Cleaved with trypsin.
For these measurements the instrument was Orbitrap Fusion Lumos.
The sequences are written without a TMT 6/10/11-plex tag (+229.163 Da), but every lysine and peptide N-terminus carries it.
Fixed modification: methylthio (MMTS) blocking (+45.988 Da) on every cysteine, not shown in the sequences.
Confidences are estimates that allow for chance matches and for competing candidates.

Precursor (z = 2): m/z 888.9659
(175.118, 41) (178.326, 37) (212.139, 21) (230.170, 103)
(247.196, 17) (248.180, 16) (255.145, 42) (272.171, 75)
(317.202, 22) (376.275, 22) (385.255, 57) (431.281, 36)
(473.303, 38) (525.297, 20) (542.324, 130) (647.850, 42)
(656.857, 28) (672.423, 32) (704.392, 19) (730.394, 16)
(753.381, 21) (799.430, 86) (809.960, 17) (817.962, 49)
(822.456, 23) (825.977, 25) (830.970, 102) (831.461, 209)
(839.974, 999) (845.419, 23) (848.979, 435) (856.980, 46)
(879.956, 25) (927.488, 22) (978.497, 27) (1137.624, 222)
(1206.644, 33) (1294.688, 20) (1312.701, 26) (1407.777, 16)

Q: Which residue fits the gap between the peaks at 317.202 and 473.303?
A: Observed difference: 156.101. Matching residue: arginine (R). Residue mass: 156.101.

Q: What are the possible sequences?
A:
#1 SRS(+79.97)PLQPTSEIPR: 0.99

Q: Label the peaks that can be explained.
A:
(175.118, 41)[y1] (178.326, 37)[?] (212.139, 21)[?] (230.170, 103)[intact tag]
(247.196, 17)[?] (248.180, 16)[?] (255.145, 42)[y2-NH3] (272.171, 75)[y2]
(317.202, 22)[b1] (376.275, 22)[?] (385.255, 57)[y3] (431.281, 36)[?]
(473.303, 38)[b2] (525.297, 20)[?] (542.324, 130)[b3-H3PO4] (647.850, 42)[b10-H3PO4^2+]
(656.857, 28)[?] (672.423, 32)[?] (704.392, 19)[b11-H3PO4^2+] (730.394, 16)[?]
(753.381, 21)[b11^2+] (799.430, 86)[y7] (809.960, 17)[?] (817.962, 49)[?]
(822.456, 23)[?] (825.977, 25)[?] (830.970, 102)[?] (831.461, 209)[?]
(839.974, 999)[precursor-H3PO4^2+] (845.419, 23)[?] (848.979, 435)[?] (856.980, 46)[?]
(879.956, 25)[precursor-H2O^2+] (927.488, 22)[y8] (978.497, 27)[b6] (1137.624, 222)[y10]
(1206.644, 33)[y11-H3PO4] (1294.688, 20)[b10-H3PO4] (1312.701, 26)[?] (1407.777, 16)[b11-H3PO4]

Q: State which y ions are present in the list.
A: y1, y2, y3, y7, y8 and y10.

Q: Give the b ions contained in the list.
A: b1, b2, b6 and b11.